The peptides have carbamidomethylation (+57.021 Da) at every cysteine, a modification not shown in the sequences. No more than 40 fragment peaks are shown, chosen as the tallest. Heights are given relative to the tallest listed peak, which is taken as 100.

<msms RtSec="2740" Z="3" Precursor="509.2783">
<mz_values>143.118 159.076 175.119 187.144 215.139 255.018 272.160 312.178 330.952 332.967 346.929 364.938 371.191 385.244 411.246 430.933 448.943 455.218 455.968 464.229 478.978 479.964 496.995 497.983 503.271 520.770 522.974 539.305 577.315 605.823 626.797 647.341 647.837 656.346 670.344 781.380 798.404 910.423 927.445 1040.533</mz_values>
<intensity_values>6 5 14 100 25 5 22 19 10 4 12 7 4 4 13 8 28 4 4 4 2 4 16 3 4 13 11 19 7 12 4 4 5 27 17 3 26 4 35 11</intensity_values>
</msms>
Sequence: TLTGLLEQMQVHR
Est. probability: 0.99
Modified residues: none
Formula: C65H112N20O20S
Calculated mass: 1524.8082 Da
Error: +3.2 ppm
Explained intensity: 76%
Bonds covered: 11 of 12
Taxon: Homo sapiens
Observed mass: 1524.813 Da
Order taken from the database: T1-L2
Peak labels: 175.119 = y1+, 312.178 = y2+, 411.246 = y3+, 539.305 = y4+, 670.344 = y5+, 798.404 = y6+, 927.445 = y7+, 464.229 = y7++, 1040.533 = y8+, 520.770 = y8++, 577.315 = y9++, 605.823 = y10++, 656.346 = y11++, 215.139 = b2+, 781.380 = y6-NH3+, 910.423 = y7-NH3+, 455.218 = y7-H2O++, 647.341 = y11-H2O++, 647.837 = y11-NH3++, 187.144 = a2+, 503.271 = p-H2O+++, 159.076 = int TG, 272.160 = int LTG, 371.191 = int LEQ, 385.244 = int LTGL

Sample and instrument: Derived from Homo sapiens. The fragments were produced by HCD.